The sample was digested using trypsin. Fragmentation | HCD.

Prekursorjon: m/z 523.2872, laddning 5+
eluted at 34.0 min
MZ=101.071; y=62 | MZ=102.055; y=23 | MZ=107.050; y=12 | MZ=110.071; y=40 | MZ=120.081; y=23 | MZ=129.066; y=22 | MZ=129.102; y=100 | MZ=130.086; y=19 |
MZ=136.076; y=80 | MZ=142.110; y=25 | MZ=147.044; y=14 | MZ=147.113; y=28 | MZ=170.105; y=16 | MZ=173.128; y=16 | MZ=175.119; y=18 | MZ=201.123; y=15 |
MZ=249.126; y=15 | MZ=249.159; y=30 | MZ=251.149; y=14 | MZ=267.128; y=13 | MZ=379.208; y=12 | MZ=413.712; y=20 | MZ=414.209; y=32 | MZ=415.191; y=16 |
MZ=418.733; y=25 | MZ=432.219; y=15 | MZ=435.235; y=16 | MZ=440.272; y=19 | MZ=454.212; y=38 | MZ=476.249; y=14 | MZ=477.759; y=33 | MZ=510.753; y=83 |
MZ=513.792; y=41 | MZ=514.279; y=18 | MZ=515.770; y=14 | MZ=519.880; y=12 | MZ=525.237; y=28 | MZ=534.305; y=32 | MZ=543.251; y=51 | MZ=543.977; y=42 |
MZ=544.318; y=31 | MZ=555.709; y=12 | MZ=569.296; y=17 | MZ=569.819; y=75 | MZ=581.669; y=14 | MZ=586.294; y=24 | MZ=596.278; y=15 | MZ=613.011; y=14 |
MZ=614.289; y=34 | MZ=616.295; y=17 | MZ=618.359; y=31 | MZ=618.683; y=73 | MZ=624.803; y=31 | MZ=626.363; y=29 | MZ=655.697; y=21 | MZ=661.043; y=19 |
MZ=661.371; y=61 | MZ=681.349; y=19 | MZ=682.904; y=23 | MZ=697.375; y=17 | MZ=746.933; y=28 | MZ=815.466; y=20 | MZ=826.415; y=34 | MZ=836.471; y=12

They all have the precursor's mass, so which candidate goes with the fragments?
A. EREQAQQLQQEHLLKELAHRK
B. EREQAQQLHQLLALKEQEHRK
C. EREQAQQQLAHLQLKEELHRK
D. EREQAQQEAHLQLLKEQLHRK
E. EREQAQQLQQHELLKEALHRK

Answer: B
In terms of matched b and y ions, the counts are 8 for A, 19 for B, 6 for C, 6 for D and 8 for E.

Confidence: 0.99
Identified fragments:
imm Q 101.071
a1 102.055
imm H 110.071
y1-H2O 129.102
y1-NH3 130.086
y1 147.113
internal-QLH 379.208
y6++ 413.712
internal-REQ 414.209
b3 415.191
y3 440.272
y7++ 477.759
prec-NH3^5 519.880
b4-H2O 525.237
y8++ 534.305
b4 543.251
y13+++ 543.977
y9++ 569.819
y14+++ 581.669
a5 586.294
b5-H2O 596.278
b5 614.289
b10-NH3++ 616.295
b10++ 624.803
y10++ 626.363
b11++ 681.349
y11++ 682.904
y5 697.375
y12++ 746.933
y13++ 815.466
y6 826.415